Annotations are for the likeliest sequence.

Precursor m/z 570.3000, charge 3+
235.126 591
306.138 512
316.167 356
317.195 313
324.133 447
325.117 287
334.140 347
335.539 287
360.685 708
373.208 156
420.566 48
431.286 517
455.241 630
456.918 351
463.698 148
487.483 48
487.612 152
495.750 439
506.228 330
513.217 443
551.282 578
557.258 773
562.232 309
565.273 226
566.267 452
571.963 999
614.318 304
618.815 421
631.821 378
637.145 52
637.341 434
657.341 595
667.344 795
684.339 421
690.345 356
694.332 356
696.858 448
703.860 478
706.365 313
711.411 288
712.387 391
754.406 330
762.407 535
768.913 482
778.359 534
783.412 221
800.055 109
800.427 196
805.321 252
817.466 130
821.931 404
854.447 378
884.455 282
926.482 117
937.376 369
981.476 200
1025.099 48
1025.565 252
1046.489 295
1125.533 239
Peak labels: 317.20 = y3 +AAR, 926.48 = y9, 1025.57 = y10 +V, 637.34 = y12++ +TF, 762.41 = y14++ +IH, 684.34 = b6, 783.41 = b7 +V, 696.86 = b13++, 981.48 = b9-NH3, 1125.53 = b11-NH3
Likeliest peptide: NAIHTFVQSGSHLAAR, good, 90%
Elemental formula: C74H117N25O22
Error: -1.4 ppm
Intensity explained: 15%
Bond coverage: 5 of 15
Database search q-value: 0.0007
From protein: Catalase (CAT, P04040)
Protein positions: 507-522
Protein's organism: Homo sapiens
Measured neutral mass: 1707.878 Da

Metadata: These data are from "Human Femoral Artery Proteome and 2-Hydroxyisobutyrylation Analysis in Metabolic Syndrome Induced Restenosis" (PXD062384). Organism: Homo sapiens. The peptides come from proteins digested with trypsin. Measured on timsTOF Pro. Note that fragments of known charge are reported as if singly charged.